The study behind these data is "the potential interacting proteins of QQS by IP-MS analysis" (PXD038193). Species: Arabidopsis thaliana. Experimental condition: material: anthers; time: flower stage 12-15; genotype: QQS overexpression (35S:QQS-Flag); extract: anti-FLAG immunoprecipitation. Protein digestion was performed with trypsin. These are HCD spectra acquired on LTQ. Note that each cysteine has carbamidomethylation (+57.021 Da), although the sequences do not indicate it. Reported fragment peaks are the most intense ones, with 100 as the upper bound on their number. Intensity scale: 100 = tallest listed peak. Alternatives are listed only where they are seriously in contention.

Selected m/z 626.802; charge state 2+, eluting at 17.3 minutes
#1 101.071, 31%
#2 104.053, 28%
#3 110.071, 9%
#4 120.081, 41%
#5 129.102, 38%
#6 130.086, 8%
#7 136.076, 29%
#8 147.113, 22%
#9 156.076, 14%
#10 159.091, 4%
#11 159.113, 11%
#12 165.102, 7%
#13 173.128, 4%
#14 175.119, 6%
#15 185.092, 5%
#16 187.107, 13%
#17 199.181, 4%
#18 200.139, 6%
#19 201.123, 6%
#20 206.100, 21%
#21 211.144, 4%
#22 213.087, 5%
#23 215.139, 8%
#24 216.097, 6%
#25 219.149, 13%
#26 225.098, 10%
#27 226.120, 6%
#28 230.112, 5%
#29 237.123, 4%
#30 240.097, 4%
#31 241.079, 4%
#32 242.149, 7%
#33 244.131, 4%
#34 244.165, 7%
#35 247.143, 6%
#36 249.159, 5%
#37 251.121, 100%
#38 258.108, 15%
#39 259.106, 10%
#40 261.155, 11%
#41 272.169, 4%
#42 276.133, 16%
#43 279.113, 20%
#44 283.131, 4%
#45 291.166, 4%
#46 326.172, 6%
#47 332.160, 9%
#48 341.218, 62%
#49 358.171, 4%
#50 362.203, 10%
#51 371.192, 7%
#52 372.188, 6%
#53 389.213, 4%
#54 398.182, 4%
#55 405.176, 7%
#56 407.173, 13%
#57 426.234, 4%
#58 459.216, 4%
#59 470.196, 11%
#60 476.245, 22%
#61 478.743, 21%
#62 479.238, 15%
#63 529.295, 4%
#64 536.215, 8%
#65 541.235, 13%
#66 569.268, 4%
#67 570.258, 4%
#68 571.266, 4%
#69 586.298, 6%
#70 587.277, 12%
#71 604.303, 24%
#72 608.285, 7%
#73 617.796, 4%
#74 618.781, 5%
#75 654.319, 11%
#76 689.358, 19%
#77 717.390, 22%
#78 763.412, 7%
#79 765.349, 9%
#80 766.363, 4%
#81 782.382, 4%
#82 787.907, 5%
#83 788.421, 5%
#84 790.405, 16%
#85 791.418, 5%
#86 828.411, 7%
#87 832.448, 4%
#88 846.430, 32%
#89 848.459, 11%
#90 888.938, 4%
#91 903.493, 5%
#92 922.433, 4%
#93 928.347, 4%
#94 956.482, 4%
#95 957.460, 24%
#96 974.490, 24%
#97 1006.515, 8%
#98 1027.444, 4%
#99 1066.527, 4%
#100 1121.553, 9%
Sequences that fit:
1) MFQEIQNTNK (prob. 99%)
Modifications: none
Matched intensity: 55%
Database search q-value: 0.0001
Neutral mass: 1251.589 Da
Order taken from the database: none
Matched peaks:
- 147.11: y1
- 261.16: y2
- 362.20: y3
- 476.25: y4
- 604.30: y5
- 717.39: y6
- 846.43: y7
- 974.49: y8
- 1121.55: y9
- 279.11: b2
- 407.17: b3
- 536.22: b4
- 129.10: y1-H2O
- 130.09: y1-NH3
- 244.13: y2-NH3
- 459.22: y4-NH3
- 586.30: y5-H2O
- 587.28: y5-NH3
- 828.41: y7-H2O
- 956.48: y8-H2O
- 957.46: y8-NH3
- 478.74: y8-H2O++
- 479.24: y8-NH3++
- 251.12: a2
- 617.80: p-H2O++
- 216.10: internal NT
- 230.11: internal QE-CO
- 240.10: internal QE-H2O
- 242.15: internal IQ
- 258.11: internal QE
- 276.13: internal FQ
- 371.19: internal QEI
- 405.18: internal FQE
- 101.07: Q immonium
- 104.05: M immonium
- 120.08: F immonium